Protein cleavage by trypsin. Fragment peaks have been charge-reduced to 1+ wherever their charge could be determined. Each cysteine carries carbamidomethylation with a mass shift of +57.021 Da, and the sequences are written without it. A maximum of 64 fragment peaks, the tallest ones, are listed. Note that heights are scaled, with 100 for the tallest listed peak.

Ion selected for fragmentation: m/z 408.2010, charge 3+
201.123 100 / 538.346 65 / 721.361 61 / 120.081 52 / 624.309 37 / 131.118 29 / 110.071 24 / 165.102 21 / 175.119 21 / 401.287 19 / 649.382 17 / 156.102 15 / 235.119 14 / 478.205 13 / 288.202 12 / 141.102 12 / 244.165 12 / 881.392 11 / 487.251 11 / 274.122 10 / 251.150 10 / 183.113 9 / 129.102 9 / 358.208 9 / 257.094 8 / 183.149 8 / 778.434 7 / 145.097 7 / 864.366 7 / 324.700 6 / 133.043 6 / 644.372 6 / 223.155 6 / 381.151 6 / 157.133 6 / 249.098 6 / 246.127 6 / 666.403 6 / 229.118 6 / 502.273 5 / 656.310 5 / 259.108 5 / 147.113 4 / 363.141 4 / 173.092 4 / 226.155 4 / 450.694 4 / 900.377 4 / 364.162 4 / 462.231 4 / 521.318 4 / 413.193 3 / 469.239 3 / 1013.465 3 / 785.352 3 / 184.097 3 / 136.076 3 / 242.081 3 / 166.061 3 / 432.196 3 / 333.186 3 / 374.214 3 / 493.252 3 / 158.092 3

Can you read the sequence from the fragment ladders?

The precursor, m/z 408.2010 with charge state 3+, has neutral mass 1221.581 Da.

y series, read from the C-terminus, starting from water plus a proton (19.018):
y1 147.113: +128.095 = K
y2 244.165: +97.052 = P
y3 358.208: +114.043 = N
y4 487.251: +129.043 = E
y5 624.309: +137.058 = H
y6 721.361: +97.052 = P
y7 881.392: +160.031 = C(+57.02)
Taking the last y ion from MH+ leaves 341.20 = an unassigned stretch

What the steps support is <gap 341.20>CPHENPK; they leave the rest open.

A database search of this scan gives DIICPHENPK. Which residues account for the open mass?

The gap of 341.20 is DII, calculated 341.195.
Peptide mass: 1221.581 Da (calculated).

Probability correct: 0.99
Annotated peaks:
ion	m/z
y1	147.113
y2	244.165
y3	358.208
y4	487.251
y5	624.309
y6	721.361
y7	881.392
b2	229.118
y1-H2O	129.102
y2-H2O	226.155
y4-H2O	469.239
y7-NH3	864.366
y7-H2O++	432.196
a2	201.123
HEN-H2O internal	363.141
PHE internal	364.162
HEN internal	381.151
PHEN internal	478.205
imm. H	110.071
imm. C(cam)	133.043